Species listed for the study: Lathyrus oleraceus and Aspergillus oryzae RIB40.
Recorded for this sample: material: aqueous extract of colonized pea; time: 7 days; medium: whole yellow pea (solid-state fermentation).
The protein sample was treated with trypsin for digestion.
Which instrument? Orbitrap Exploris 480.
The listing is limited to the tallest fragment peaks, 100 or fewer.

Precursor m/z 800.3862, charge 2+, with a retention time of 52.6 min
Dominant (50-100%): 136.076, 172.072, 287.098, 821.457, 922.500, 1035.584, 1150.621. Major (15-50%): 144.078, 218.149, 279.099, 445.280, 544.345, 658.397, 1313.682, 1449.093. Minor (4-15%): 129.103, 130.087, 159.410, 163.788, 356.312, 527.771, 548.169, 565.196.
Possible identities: {"NGDYDLTYNVNLAK": "secure"}
Modifications: none; Formula: C70H106N18O25; Theoretical neutral mass: 1598.7577 Da; Error: +0.1 ppm; Bond coverage: 10 of 13; Protein: Probable arabinogalactan endo-beta-1,4-galactanase A (galA, Q2UN61); Residues: 68-81; Species: Aspergillus oryzae; Observed mass: 1598.758 Da
Assignments: [(218.149, "y2"), (445.280, "y4"), (544.345, "y5"), (658.397, "y6"), (821.457, "y7"), (922.500, "y8"), (1035.584, "y9"), (1150.621, "y10"), (1313.682, "y11"), (172.072, "b2"), (287.098, "b3"), (565.196, "b5"), (129.103, "y1-H2O"), (130.087, "y1-NH3"), (548.169, "b5-NH3"), (144.078, "a2"), (279.099, "int DY"), (136.076, "imm(Y)")]